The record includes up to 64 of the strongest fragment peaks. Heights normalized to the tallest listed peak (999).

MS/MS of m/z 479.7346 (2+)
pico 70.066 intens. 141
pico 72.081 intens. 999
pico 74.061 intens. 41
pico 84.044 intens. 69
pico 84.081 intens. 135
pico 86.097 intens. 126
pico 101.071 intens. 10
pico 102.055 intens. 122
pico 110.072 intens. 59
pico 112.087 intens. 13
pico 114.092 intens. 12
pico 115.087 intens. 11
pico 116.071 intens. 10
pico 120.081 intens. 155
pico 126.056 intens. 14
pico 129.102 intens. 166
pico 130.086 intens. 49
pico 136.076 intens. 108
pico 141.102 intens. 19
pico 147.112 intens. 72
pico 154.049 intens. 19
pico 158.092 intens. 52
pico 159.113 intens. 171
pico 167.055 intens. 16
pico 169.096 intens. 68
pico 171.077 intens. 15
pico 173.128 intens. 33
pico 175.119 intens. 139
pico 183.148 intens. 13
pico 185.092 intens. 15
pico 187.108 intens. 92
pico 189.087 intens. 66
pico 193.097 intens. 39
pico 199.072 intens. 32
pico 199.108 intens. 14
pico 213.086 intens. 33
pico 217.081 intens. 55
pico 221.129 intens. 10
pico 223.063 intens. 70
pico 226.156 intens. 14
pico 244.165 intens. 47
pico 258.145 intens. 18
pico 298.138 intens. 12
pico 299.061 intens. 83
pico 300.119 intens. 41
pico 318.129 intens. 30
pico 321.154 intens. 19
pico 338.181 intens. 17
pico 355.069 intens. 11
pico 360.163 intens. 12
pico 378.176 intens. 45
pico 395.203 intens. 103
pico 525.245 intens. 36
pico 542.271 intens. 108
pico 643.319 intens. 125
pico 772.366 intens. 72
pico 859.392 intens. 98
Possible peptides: {"VSETFGYR": 0.99}
PTMs: none
Chemical formula: C43H63N11O14
Calculated monoisotopic mass: 957.4556 Da
Matched intensity: 69%
Backbone bonds with an ion: 7 of 7
Source protein: Serine-protein kinase ATM (ATM, Q13315)
Organism: Homo sapiens
Explained peaks:
175.12  y1
338.18  y2
395.20  y3
542.27  y4
643.32  y5
772.37  y6
859.39  y7
187.11  b2
158.09  y1-NH3
321.15  y2-NH3
378.18  y3-NH3
525.25  y4-NH3
169.10  b2-H2O
298.14  b3-H2O
159.11  a2
189.09  SE-CO internal
199.07  SE-H2O internal
217.08  SE internal
300.12  SET-H2O internal
318.13  SET internal
72.08  imm V
74.06  imm T
84.04  imm E-H2O
102.06  imm E
112.09  imm R-NH3
120.08  imm F
136.08  imm Y

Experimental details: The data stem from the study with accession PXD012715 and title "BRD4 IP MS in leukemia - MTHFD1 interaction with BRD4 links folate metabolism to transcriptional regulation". Species: Homo sapiens. Sample details: material: nuclear extract of leukemia cells; treatment: anti-BRD4 pull-down; extract: BRD4 immunopurification, on-bead digest. Protease for the digest: trypsin. The fragmentation method was HCD, and the measurements were made on Q Exactive.